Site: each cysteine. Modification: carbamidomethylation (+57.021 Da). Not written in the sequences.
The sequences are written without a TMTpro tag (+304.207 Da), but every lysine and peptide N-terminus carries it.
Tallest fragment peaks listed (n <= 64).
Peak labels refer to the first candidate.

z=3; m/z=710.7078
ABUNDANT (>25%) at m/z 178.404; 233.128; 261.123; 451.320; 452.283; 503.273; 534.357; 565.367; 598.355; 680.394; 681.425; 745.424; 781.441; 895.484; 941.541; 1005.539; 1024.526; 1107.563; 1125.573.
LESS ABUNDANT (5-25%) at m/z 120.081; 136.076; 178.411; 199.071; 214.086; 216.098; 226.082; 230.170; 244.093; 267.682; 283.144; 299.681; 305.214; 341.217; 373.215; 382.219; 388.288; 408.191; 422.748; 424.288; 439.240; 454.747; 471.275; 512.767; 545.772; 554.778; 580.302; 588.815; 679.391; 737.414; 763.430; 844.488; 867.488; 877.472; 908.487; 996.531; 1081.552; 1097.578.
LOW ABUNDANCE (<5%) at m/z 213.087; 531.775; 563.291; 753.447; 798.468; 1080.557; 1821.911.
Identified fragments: 451.320: y1, 598.355: y2, 299.681: y2++, 745.424: y3, 373.215: y3++, 908.487: y4, 454.747: y4++, 1005.539: y5, 503.273: y5++, 452.283: b1, 565.367: b2, 680.394: b3, 781.441: b4, 895.484: b5, 1024.526: b6, 1125.573: b7, 534.357: y2-CH4SO, 267.682: y2-CH4SO++, 681.425: y3-CH4SO, 341.217: y3-CH4SO++, 844.488: y4-CH4SO, 422.748: y4-CH4SO++, 941.541: y5-CH4SO, 471.275: y5-CH4SO++, 763.430: b4-H2O, 877.472: b5-H2O, 1107.563: b7-H2O, 424.288: a1, 753.447: a4, 867.488: a5, 996.531: a6, 1097.578: a7, 216.098: internal-TN, 226.082: internal-NE-H2O, 233.128: internal-PY-CO, 244.093: internal-NE, 261.123: internal-PY, 408.191: internal-PYF, 120.081: immonium F, 136.076: immonium Y, 305.214: intact tag
What it could be:
  FLDTNETPYFM(ox)K (confidence 99%)
Elemental formula: C86[13C]14H150N16[15N]4O28S
Precursor error: +0.7 ppm
Matched intensity: 86%
Backbone bonds with an ion: 11 of 11
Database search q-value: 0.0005
Protein: X-ray repair cross-complementing protein 5 (XRCC5, P13010)
Position in protein: 623-634
Taxon: Homo sapiens
Precursor neutral mass: 2129.102 Da
Residues the ladder does not order: none

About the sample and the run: Organism: Homo sapiens. Protease used: trypsin. Fragmentation was carried out by HCD, with Orbitrap Fusion Lumos as the instrument.